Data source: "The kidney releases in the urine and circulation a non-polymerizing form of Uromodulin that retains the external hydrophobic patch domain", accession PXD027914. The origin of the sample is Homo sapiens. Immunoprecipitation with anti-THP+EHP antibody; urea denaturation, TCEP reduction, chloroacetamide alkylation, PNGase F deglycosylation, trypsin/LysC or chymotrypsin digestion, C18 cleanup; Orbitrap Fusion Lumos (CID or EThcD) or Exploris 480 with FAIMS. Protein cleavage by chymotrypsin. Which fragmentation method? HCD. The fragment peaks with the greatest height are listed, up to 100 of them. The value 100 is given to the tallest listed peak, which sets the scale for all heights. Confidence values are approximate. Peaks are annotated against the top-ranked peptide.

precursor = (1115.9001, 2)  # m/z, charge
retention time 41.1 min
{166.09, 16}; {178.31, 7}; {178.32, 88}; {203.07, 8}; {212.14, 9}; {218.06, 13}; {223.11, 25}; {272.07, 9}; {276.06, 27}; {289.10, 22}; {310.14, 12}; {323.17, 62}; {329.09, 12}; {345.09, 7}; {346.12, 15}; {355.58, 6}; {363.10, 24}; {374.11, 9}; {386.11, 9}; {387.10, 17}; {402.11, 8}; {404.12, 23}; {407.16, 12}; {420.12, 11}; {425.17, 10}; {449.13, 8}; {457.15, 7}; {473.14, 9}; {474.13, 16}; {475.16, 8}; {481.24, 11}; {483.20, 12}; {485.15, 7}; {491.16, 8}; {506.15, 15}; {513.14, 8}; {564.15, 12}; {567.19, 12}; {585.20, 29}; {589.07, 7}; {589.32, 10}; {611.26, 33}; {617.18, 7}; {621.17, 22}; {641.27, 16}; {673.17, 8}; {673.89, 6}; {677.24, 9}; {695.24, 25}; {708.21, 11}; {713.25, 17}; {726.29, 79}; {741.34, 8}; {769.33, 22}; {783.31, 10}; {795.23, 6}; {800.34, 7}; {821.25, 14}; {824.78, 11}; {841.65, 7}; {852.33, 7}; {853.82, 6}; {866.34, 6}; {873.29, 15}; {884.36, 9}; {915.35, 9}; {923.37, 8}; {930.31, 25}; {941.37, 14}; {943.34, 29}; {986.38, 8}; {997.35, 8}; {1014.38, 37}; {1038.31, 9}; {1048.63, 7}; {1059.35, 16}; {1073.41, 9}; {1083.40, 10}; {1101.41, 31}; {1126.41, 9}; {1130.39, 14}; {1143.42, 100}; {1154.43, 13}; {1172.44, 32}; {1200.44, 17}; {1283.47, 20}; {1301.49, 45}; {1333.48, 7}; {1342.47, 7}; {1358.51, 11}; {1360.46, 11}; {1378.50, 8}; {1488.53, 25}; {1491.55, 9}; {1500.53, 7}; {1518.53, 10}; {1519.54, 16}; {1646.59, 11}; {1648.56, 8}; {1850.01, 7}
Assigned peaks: 726.29 internal-PPQC(cam)QD | 323.17 internal-PPQ | 1301.49 b12 | 611.26 internal-PPQC(cam)Q | 1172.44 b11 | 1101.41 b10 | 585.20 y5 | 695.24 y6-H2O | 930.31 y8 | 223.11 y2 | 363.10 internal-C(cam)DS | 404.12 internal-C(cam)QD | 289.10 internal-GC(cam)A | 769.33 b7 | 1283.47 b12-H2O | 713.25 y6 | 641.27 b6 | 1059.35 y9 | 166.09 y1 | 1519.54 b14+i | 873.29 y7 | 506.15 internal-GC(cam)QC(cam) | 346.12 internal-GC(cam)Q | 1130.39 y10 | 941.37 b9 | 1154.43 b11-H2O | 567.19 y5-H2O | 483.20 internal-PPQC(cam) | 310.14 y3 | 564.15 internal-C(cam)QC(cam)D | 407.16 y4-H2O | 481.24 b5 | 1646.59 b15 | 420.12 internal-C(cam)DSG | 1358.51 b13 | 1083.40 b10-H2O | 1518.53 b14 | 425.17 y4 | 884.36 b8 | 1073.41 a10 | 923.37 b9-H2O | 449.13 internal-C(cam)QC(cam) | 475.16 internal-EGC(cam)Q | 491.16 internal-QC(cam)DS | 1500.53 b14-H2O | 345.09 internal-C(cam)DS-H2O | 866.34 b8-H2O
Ranked matches:
#1 SAPPQC(cam)QDGC(cam)AEGC(cam)QC(cam)DSGF: 0.99
PTMs: carbamidomethylation on C6, carbamidomethylation on C10, carbamidomethylation on C14 and carbamidomethylation on C16
Formula: C85H127N27O36S4
Monoisotopic mass: 2229.7820 Da
Precursor mass error: +1.6 ppm
Explained intensity: 54%
Bonds covered: 15 of 19
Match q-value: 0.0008
Neutral mass: 2229.786 Da